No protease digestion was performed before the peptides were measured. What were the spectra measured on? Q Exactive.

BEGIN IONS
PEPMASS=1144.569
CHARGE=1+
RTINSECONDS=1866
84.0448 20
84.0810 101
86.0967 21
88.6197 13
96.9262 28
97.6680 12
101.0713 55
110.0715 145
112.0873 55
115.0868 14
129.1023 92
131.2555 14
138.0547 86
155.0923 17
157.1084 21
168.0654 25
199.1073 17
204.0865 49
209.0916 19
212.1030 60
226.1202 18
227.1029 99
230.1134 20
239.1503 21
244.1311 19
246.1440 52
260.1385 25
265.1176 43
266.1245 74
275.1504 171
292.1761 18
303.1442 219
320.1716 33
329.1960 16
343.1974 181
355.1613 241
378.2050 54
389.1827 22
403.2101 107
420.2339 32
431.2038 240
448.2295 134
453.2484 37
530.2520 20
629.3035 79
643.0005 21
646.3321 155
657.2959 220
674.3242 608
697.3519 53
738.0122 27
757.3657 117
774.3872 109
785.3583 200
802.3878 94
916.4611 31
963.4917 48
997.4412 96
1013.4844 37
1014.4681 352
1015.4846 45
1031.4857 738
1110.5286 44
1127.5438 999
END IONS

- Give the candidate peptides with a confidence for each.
  RYQPEQPNL (99%)

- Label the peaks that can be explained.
  * 246.1440 = y2
* 343.1974 = y3
* 697.3519 = y6
* 320.1716 = b2
* 448.2295 = b3
* 674.3242 = b5
* 802.3878 = b6
* 1013.4844 = b8
* 453.2484 = y4-H2O
* 657.2959 = b5-NH3
* 785.3583 = b6-NH3
* 292.1761 = a2
* 420.2339 = a3
* 646.3321 = a5
* 774.3872 = a6
* 1127.5438 = precursor-NH3
* 355.1613 = int. QPE
* 389.1827 = int. YQP
* 84.0448 = immonium E-H2O
* 86.0967 = immonium L/I
* 101.0713 = immonium Q
* 112.0873 = immonium R-NH3

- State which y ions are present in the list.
  y2, y3 and y6.

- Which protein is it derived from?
  High affinity cationic amino acid transporter 1 (SLC7A1, P30825), residues 431 to 439.

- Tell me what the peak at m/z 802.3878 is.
  The annotation at m/z 802.3878 is b6, which stands for the first 6 residues (RYQPEQ), charge 1+.